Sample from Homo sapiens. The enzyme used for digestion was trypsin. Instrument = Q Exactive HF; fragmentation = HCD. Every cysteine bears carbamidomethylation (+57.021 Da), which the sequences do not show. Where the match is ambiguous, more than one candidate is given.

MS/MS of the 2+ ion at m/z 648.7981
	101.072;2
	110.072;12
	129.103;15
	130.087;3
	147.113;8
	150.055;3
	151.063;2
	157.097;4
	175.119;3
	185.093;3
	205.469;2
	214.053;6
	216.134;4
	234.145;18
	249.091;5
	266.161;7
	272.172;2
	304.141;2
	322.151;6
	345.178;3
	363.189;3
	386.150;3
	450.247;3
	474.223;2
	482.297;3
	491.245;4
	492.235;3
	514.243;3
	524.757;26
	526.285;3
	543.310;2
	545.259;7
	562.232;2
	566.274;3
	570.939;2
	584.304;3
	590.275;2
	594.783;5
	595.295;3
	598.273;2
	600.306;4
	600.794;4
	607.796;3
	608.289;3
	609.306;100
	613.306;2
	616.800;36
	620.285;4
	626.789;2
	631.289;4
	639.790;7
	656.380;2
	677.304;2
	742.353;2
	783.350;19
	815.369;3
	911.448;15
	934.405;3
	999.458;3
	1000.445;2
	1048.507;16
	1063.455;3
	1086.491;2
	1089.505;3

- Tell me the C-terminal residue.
  Lysine, symbol K.

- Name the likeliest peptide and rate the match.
    TM[+15.9949]HKYEQESK [0.99]

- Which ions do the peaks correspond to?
  y_1: 147.113
y_2: 234.145
y_3: 363.189
y_4: 491.245
y_5: 620.285
y_6: 783.350
y_7: 911.448
y_8: 1048.507
y_8^2+: 524.757
y_9^2+: 598.273
b_2: 249.091
b_3: 386.150
b_4: 514.243
b_5: 677.304
b_7: 934.405
b_8: 1063.455
y_1-H2O: 129.103
y_1-NH3: 130.087
y_2-H2O: 216.134
y_3-H2O: 345.178
y_4-NH3: 474.223
y_9-CH4SO^2+: 566.274
b_2-CH4SO: 185.093
b_3-CH4SO: 322.151
b_4-CH4SO: 450.247
b_5-CH4SO: 613.306
b_6-CH4SO: 742.353
b_8-CH4SO: 999.458
b_9-CH4SO: 1086.491
precursor-CH4SO^2+: 616.800
precursor-H2O^2+: 639.790
immonium Q: 101.072
immonium H: 110.072